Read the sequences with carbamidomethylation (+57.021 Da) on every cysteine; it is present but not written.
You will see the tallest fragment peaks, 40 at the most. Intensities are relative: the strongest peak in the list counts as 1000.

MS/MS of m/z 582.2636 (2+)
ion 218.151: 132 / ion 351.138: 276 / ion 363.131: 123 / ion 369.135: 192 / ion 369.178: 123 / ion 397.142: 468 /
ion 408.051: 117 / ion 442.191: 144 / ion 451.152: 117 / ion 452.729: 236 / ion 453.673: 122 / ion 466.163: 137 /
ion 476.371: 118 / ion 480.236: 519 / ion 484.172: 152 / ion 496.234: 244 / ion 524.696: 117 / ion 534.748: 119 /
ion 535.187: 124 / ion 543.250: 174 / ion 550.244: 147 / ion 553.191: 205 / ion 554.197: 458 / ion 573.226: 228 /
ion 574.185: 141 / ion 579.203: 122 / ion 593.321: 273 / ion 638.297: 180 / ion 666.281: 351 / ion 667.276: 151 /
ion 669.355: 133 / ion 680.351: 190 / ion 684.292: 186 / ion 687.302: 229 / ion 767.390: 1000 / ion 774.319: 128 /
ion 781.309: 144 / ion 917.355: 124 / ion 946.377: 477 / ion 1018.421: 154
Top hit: GDSHSSIFDAK
Confidence: 0.99
Mods: none
Molecular formula: C49H74N14O19
Theoretical neutral mass: 1162.5255 Da
Explained intensity: 52%
Backbone bonds with an ion: 7 of 10
Neutral mass: 1162.513 Da
Peptide ends: one end was not made by the enzyme
Order taken from the database: G1-D2, F8-D9, A10-K11
Fragment assignments: {"218.151": "y2+", "480.236": "y4+", "593.321": "y5+", "680.351": "y6+", "767.390": "y7+", "452.729": "y8++", "496.234": "y9++", "397.142": "b4+", "484.172": "b5+", "684.292": "b7+", "946.377": "b9+", "466.163": "b5-H2O+", "553.191": "b6-H2O+", "666.281": "b7-H2O+"}

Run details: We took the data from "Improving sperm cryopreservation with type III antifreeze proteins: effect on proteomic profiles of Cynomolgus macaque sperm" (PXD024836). The sample: organism: Macaca fascicularis; material: sperm. The sample was digested using trypsin. Mass spectrometer used: timsTOF Pro.